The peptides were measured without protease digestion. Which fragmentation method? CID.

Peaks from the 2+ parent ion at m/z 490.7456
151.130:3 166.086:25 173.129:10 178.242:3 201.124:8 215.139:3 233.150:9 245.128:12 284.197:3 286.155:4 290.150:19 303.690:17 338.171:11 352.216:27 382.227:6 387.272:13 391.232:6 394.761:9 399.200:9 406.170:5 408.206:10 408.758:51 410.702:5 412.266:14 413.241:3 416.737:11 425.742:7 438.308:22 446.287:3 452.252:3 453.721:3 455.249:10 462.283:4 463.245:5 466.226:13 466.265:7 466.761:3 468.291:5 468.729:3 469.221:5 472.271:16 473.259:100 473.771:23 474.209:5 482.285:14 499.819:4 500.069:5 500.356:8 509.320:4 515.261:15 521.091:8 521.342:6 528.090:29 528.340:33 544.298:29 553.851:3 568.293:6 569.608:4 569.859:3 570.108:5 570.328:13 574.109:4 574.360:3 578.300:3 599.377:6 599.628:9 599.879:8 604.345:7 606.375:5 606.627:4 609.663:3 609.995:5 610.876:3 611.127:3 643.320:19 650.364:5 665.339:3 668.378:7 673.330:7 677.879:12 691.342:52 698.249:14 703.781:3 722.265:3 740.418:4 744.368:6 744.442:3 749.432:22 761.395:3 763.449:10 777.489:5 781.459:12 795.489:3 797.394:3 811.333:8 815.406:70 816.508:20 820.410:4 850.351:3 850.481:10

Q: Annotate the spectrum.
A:
* 166.086 = y1
* 338.171 = y3
* 466.226 = y4
* 691.342 = y6
* 290.150 = b3
* 515.261 = b5
* 643.320 = b6
* 744.368 = b7
* 815.406 = b8
* 673.330 = y6-H2O
* 797.394 = b8-H2O

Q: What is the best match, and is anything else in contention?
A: AAFPQQTAF
Match confidence: very strong, 99%
Other possibilities: nothing close
Apparently also in the isolation window: SLIGHLQTL, charge 2, m/z 491.29; its peaks: b2 201.124, y2 233.150, y6 668.378, b7 749.432, y7 781.459, b8 850.481